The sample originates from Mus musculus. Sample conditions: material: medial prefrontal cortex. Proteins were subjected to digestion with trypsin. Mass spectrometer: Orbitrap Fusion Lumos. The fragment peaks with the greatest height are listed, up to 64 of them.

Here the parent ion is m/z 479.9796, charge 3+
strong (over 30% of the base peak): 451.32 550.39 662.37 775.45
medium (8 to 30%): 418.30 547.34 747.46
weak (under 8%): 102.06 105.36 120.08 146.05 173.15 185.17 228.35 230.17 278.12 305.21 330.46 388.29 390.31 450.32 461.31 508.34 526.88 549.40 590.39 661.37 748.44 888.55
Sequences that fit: {"(+304.21)-LEDLIVK(+304.21)": 0.99}
PTMs: a TMTpro tag on the N-terminus and a TMTpro tag on K7; Theoretical neutral mass: 1436.9100 Da; Cleavages seen: 6 of 6; Protein match: Acetyl-CoA acetyltransferase, mitochondrial (Acat1, Q8QZT1); Position in protein: 172-178; Species: Mus musculus; Observed mass: 1436.917 Da
Marked peaks: y1 451.32 | y2 550.39 | b1 418.30 | b2 547.34 | b3 662.37 | b4 775.45 | a1 390.31 | a4 747.46 | imm. E 102.06 | cleaved tag 305.21